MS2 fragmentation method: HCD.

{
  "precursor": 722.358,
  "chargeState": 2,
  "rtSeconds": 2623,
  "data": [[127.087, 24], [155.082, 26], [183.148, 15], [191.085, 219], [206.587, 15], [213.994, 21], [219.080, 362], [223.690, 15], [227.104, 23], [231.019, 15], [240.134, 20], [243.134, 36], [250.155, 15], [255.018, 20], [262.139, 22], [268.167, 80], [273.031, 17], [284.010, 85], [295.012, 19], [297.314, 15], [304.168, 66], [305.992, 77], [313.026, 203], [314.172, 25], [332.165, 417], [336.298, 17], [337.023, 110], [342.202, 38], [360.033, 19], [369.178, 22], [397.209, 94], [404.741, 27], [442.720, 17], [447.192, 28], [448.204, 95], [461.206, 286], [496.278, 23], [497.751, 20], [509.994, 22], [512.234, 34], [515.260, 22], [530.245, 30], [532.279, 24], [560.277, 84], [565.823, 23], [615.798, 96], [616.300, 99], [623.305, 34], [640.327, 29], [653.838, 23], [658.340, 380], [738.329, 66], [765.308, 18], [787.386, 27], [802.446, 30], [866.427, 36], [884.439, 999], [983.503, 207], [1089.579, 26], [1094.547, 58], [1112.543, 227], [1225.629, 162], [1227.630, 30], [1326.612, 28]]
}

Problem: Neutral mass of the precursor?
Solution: The expression (m/z − 1.00728) × 2 evaluates to 1442.701 Da.

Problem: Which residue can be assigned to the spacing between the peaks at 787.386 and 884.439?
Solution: A gap of 97.053 fits proline (P), residue mass 97.053.

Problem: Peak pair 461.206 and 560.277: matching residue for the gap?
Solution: Here the gap is 99.071, a match for valine (V) with its residue mass of 99.068.

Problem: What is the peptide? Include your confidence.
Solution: M(ox)ALEVPEPLGEDK
Conf.: firm, 99%

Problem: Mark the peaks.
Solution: [(155.082, "b2-CH4SO"), (191.085, "a2"), (219.080, "b2"), (227.104, "int. PE"), (243.134, "int. LE"), (262.139, "y2"), (268.167, "b3-CH4SO"), (304.168, "a3"), (314.172, "int. ALE"), (332.165, "b3"), (342.202, "int. LEV"), (397.209, "b4-CH4SO"), (442.720, "y8++"), (448.204, "y4"), (461.206, "b4"), (496.278, "b5-CH4SO"), (512.234, "int. PLGED"), (532.279, "a5"), (560.277, "b5"), (623.305, "int. PEPLGE"), (640.327, "y6-H2O"), (658.340, "y6"), (787.386, "y7"), (866.427, "y8-H2O"), (884.439, "y8"), (983.503, "y9"), (1094.547, "y10-H2O"), (1112.543, "y10"), (1225.629, "y11")]

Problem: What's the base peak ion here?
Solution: m/z 884.439: y8, the last 8 residues (PEPLGEDK), charge 1+.

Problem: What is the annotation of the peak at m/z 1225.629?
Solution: Identity of m/z 1225.629: y11 - the last 11 residues (LEVPEPLGEDK), charge 1+.

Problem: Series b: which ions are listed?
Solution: b2, b3, b4 and b5.

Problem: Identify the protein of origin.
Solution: RNA-binding protein 42 (RBM42, Q9BTD8), residues 336 to 348.